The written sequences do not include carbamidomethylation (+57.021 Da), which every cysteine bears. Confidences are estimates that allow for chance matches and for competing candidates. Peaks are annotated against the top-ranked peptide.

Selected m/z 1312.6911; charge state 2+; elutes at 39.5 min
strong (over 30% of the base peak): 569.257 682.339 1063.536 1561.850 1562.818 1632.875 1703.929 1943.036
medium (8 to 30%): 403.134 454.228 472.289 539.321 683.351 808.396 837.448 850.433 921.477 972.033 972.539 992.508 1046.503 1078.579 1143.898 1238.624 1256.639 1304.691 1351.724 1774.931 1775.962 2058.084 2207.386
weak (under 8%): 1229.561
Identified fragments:
- 472.29: y4
- 837.45: y7 +TTY
- 1078.58: y10 +AGI
- 1238.62: y11 +C
- 1351.72: y12 +L
- 1561.85: y14 +PL
- 1632.88: y15 +A
- 1703.93: y16 +A
- 1774.93: y17 +A
- 1943.04: y19 +PA
- 972.03: y19 2+
- 2058.08: y20 +D
- 454.23: b4
- 682.34: b6 +LD
- 850.43: b8 +PA
- 921.48: b9 +A
- 992.51: b10 +A
- 1063.54: b11 +A
- 1046.50: b11-NH3
- 1256.64: b13-NH3
- 569.26: internal PENLD
- 972.54: y19 2+ isotope
Call: IPENLDPAAAAPLLCAGITTYSPLR - firm
Mods: only the fixed ones | Chemical formula: C117H190N30O36S | Monoisotopic mass: 2623.3680 Da | Mass error: -0.1 ppm | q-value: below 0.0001 | Protein's organism: Myxococcus xanthus | Measured neutral mass: 2623.368 Da | Residues whose order the peaks leave open: I1-N4, P7-A8, P12-L13, A16-I18, T19-Y21, S22-R25

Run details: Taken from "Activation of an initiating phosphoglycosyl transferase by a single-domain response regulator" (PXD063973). The analysed material came from Myxococcus xanthus DK 1622. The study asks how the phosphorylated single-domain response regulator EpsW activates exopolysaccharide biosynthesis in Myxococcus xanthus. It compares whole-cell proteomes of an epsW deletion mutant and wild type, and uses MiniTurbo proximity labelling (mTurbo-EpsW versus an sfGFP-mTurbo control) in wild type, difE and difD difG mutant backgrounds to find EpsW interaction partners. Sample details: strain: DK1622 background; material: cells. Digested with trypsin. Fragment spectra were generated by HCD and measured on Orbitrap Exploris 480.